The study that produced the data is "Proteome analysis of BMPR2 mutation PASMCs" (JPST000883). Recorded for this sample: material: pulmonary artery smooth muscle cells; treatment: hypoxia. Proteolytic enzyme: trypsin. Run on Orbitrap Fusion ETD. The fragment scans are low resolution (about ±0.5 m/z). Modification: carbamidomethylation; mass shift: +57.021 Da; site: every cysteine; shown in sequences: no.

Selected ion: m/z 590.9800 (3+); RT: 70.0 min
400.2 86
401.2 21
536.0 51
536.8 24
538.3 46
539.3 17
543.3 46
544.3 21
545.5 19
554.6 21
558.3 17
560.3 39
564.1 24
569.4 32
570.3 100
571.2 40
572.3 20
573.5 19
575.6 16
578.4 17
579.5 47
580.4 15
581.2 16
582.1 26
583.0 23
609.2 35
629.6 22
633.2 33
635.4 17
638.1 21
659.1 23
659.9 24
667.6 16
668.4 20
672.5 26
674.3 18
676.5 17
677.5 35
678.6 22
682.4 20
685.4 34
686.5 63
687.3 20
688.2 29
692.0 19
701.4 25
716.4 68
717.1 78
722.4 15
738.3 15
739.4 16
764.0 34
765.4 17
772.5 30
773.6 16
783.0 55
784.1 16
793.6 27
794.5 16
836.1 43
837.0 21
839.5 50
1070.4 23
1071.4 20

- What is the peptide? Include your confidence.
  ILGLGDLGCNGMGIPVGK
Estimated confidence: very strong

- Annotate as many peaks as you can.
  * 400.2 = y4
* 401.2 = y4 M+1
* 536.0 = b11²⁺
* 569.4 = b6
* 570.3 = y6
* 571.2 = y6 M+1
* 677.5 = b14-H2O²⁺
* 682.4 = b7
* 686.5 = b14²⁺
* 688.2 = y14²⁺
* 701.4 = y7
* 739.4 = b8
* 1070.4 = b11

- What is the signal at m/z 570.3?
  The peak at m/z 570.3 is y6: the last 6 residues (GIPVGK), charge 1+.